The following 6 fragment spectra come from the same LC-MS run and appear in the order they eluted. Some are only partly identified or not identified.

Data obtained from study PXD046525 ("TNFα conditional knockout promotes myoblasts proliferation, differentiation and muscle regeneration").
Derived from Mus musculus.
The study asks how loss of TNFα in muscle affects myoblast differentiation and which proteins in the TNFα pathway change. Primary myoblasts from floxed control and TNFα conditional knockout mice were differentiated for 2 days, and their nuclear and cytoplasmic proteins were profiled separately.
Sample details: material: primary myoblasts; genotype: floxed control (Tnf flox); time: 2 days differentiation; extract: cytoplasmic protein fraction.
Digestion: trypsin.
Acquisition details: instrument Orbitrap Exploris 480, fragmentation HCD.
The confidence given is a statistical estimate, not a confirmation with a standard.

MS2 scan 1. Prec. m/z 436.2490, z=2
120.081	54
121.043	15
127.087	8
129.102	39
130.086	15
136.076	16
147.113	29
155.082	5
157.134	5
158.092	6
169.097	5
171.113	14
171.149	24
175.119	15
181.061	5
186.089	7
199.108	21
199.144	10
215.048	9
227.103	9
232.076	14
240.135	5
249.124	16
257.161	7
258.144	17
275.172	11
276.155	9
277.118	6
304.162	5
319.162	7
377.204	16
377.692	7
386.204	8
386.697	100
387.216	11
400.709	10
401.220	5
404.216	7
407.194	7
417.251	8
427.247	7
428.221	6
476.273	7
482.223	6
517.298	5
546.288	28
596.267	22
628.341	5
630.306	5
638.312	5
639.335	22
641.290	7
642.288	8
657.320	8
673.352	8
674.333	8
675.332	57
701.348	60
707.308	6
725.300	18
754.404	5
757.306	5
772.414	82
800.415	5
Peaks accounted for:
y1+ 147.113
y2+ 275.172
y3+ 404.216
y4+ 517.298
y6+ 673.352
y7+ 772.414
b2+ 199.144
y1-H2O+ 129.102
y1-NH3+ 130.086
y2-H2O+ 257.161
y2-NH3+ 258.144
y3-H2O+ 386.204
y7-H2O+ 754.404
a2+ 171.149
precursor-H2O++ 427.247
Possible identities: {"VVSS[Dehydrated]IEQK": "45%", "VVS[Dehydrated]SIEQK": "45%"}

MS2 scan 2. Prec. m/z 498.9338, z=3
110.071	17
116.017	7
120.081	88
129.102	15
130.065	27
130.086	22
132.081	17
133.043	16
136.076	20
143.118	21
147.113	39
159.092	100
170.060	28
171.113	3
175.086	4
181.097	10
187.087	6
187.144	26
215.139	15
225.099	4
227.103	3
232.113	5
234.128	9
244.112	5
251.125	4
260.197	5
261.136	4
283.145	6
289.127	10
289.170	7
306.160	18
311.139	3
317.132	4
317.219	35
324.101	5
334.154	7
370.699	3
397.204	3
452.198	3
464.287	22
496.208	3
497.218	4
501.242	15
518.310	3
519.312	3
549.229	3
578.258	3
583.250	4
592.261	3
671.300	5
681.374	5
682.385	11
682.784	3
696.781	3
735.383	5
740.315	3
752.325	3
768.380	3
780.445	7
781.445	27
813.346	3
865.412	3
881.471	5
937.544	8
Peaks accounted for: none made
Possible identities: unknown

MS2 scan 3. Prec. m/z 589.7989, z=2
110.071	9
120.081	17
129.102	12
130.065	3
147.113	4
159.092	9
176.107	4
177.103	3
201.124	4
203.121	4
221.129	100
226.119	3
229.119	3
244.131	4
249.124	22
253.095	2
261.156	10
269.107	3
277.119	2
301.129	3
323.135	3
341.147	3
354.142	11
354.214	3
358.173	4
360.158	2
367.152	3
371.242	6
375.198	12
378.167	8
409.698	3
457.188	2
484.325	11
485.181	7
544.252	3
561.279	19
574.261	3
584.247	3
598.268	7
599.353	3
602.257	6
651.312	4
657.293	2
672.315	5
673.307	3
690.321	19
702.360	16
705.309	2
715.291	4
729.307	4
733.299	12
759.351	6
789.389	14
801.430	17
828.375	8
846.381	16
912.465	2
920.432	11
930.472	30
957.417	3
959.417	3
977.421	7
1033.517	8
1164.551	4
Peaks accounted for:
y3+ 371.242
y4+ 484.325
y5+ 599.353
y6+ 702.360
y7+ 801.430
y8+ 930.472
b2+ 249.124
b3+ 378.167
y3-NH3+ 354.214
y8-H2O+ 912.465
b3-H2O+ 360.158
a2+ 221.129
int EV-CO 201.124
int EV 229.119
int FE 277.119
immonium F 120.081
Possible identities: {"TFEVCDLPVR": "99%"}

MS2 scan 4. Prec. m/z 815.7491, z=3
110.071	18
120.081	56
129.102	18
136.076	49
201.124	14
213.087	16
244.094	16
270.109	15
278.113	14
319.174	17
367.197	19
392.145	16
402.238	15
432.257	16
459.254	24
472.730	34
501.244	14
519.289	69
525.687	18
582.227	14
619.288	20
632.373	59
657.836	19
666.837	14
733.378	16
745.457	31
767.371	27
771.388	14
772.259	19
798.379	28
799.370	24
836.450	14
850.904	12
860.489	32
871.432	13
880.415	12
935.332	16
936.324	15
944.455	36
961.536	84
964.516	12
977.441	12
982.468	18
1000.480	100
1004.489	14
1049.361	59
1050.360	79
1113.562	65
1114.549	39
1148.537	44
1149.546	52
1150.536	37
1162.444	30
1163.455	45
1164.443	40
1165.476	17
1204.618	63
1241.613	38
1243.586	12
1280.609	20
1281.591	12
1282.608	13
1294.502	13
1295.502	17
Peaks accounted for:
y3+ 319.174
y4+ 432.257
y5+ 519.289
y6+ 632.373
y7+ 745.457
y8+ 860.489
y9+ 961.536
y11+ 1204.618
y12++ 666.837
b2+ 201.124
b8+ 871.432
b9+ 1000.480
b10+ 1113.562
b11+ 1241.613
b15++ 850.904
y12-H2O++ 657.836
y20-NH3++ 1114.549
b9-H2O+ 982.468
int QN[Deamidated] 244.094
immonium H 110.071
immonium F 120.081
Possible identities: {"LSVFHGETEIQN[Deamidated]QTDLLSLSGR": "85%", "LSVFHGETEIQNQ[Deamidated]TDLLSLSGR": "15%"}

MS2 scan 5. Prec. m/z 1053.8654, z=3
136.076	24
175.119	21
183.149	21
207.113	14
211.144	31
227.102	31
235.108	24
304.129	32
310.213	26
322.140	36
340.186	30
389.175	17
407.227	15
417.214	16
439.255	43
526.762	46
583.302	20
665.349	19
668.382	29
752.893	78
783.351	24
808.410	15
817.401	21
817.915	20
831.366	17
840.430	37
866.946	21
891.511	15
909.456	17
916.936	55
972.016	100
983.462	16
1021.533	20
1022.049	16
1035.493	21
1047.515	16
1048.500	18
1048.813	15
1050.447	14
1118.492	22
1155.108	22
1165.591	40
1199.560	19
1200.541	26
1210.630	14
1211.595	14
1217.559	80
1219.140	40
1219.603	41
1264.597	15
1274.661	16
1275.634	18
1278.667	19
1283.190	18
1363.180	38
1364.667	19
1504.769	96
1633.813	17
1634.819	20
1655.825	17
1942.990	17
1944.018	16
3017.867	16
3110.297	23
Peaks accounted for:
y1+ 175.119
y5+ 668.382
y7+ 840.430
y9++ 526.762
y10+ 1165.591
y10++ 583.302
y11+ 1278.667
y13+ 1504.769
y13++ 752.893
y14+ 1633.813
y14++ 817.401
y15++ 866.946
y17++ 972.016
y18++ 1021.533
y21++ 1155.108
y22++ 1219.140
y24++ 1363.180
b2+ 235.108
b3+ 322.140
b10+ 1118.492
b11+ 1217.559
b15+ 1655.825
y9-NH3+ 1035.493
y14-H2O++ 808.410
y22-NH3++ 1210.630
y23-NH3++ 1274.661
b3-H2O+ 304.129
b4-H2O+ 417.214
b11-H2O+ 1199.560
b11-NH3+ 1200.541
a2+ 207.113
int PI-CO 183.149
int PI 211.144
int EP 227.102
int IVP 310.213
int PEI 340.186
int PIVE 439.255
int PIVEPE 665.349
immonium Y 136.076
y14+ iso1 1634.819
Possible identities: {"YASIC[Carbamidomethyl]QQN[Ammonia-loss]GIVPIVEPEILPDGDHDLKR": "70%"}

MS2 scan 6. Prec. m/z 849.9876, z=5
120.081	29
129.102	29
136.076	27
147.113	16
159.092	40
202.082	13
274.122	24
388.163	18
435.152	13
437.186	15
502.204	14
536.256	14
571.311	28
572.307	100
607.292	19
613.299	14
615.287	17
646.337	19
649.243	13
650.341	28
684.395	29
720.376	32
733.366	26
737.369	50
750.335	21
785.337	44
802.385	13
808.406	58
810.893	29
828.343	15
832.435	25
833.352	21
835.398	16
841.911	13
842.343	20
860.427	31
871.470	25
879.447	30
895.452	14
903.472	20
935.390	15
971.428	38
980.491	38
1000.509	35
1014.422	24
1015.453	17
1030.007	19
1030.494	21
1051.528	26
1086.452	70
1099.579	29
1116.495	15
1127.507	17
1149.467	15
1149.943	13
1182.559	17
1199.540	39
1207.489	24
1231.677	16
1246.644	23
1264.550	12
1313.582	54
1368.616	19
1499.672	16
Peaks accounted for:
y1+ 147.113
y19++ 1207.489
b5+ 571.311
b6+ 684.395
b14++ 810.893
b15++ 860.427
y1-H2O+ 129.102
y13-NH3++ 842.343
y14-NH3++ 935.390
b14-NH3++ 802.385
immonium F 120.081
immonium Y 136.076
immonium W 159.092
Possible identities: {"KDVVELTDDTFDKNVLD[Dehydrated]SEDVWM[Oxidation]VEFYAPWC[Carbamidomethyl]GHC[Carbamidomethyl]K": "10%", "KDVVELTDDTFDKNVLDSED[Dehydrated]VWM[Oxidation]VEFYAPWC[Carbamidomethyl]GHC[Carbamidomethyl]K": "10%", "KDVVELTDDTFDKNVLDS[Dehydrated]EDVWM[Oxidation]VEFYAPWC[Carbamidomethyl]GHC[Carbamidomethyl]K": "10%", "KDVVELTDDTFDKNVLDSEDVWM[Oxidation]VE[Dehydrated]FYAPWC[Carbamidomethyl]GHC[Carbamidomethyl]K": "5%"}